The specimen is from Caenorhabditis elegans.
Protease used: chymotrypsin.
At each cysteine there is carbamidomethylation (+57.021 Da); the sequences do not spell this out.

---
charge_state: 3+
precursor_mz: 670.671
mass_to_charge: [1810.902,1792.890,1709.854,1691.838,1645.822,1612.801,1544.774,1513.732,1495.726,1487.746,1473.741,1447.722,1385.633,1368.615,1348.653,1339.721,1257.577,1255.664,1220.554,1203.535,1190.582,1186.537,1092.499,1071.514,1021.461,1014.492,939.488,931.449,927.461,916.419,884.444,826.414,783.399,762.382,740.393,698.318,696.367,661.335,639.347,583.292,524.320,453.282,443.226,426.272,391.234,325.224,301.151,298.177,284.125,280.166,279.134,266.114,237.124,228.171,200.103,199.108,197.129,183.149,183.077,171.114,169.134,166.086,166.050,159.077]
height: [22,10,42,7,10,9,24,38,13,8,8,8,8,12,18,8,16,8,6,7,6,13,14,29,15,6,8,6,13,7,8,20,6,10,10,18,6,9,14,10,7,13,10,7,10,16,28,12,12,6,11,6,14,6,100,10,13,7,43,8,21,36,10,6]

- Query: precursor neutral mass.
  First m/z − 1.00728, then × 3: 2008.991 Da.

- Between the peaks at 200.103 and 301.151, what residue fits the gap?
  Taking the difference yields 101.048, in agreement with threonine (T), residue mass 101.048.

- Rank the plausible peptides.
  AQTPVKQADGSTKDKMSAF (near certain)

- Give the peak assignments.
  159.077 (internal SA) | 166.086 (y1) | 169.134 (internal PV-CO) | 171.114 (internal TP-CO) | 183.077 (b2-NH3) | 197.129 (internal PV) | 199.108 (internal TP) | 200.103 (b2) | 228.171 (internal VK) | 237.124 (y2) | 280.166 (internal TPV-H2O) | 284.125 (b3-NH3) | 298.177 (internal TPV) | 301.151 (b3) | 325.224 (internal PVK) | 426.272 (internal TPVK) | 443.226 (internal KQAD) | 453.282 (internal PVKQ) | 524.320 (internal PVKQA) | 583.292 (y5) | 639.347 (internal PVKQAD) | 698.318 (y6) | 826.414 (y7) | 927.461 (y8) | 939.488 (b9) | 1014.492 (y9) | 1071.514 (y10) | 1186.537 (y11) | 1257.577 (y12) | 1368.615 (y13-NH3) | 1385.633 (y13) | 1495.726 (y14-H2O) | 1513.732 (y14) | 1612.801 (y15) | 1691.838 (y16-H2O) | 1709.854 (y16) | 1792.890 (y17-H2O) | 1810.902 (y17)